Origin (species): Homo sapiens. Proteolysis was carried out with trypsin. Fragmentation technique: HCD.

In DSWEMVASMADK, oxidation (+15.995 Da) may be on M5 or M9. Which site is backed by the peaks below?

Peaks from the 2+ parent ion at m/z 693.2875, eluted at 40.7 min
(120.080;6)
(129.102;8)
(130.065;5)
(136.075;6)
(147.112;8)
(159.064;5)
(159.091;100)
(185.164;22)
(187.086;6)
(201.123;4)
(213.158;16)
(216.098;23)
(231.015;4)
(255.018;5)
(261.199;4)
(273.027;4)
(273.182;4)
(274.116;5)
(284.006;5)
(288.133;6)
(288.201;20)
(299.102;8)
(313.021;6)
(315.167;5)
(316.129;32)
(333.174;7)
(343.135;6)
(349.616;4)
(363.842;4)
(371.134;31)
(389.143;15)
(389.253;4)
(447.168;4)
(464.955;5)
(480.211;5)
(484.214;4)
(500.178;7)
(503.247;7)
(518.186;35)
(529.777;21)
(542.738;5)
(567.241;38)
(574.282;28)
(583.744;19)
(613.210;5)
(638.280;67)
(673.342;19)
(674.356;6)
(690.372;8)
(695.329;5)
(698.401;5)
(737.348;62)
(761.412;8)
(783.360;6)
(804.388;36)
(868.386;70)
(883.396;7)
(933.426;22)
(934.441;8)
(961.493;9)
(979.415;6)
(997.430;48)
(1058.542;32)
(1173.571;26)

site: M9 | peptide: DSWEMVASM(+15.99)ADK. Looking at y5 at 567.241, y6 at 638.280 and y7 at 737.348, the match is with M9, not with M5.

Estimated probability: 99%
Fragment matches: W immonium 159.091; y8 868.386; y6 638.280; y7 737.348; y9 997.430; y5 567.241; y8-CH4SO 804.388; b4 518.186; internal-WE 316.129; b3-H2O 371.134; y6-CH4SO 574.282; y9-CH4SO 933.426; y10-NH3++ 583.744; b3 389.143; y1-H2O 129.102; y1 147.112; y5-CH4SO 503.247; y3 333.174; b4-H2O 500.178; y9-H2O 979.415; internal-WE-CO 288.133; y4 480.211; internal-SW 274.116; y3-H2O 315.167; internal-WEM 447.168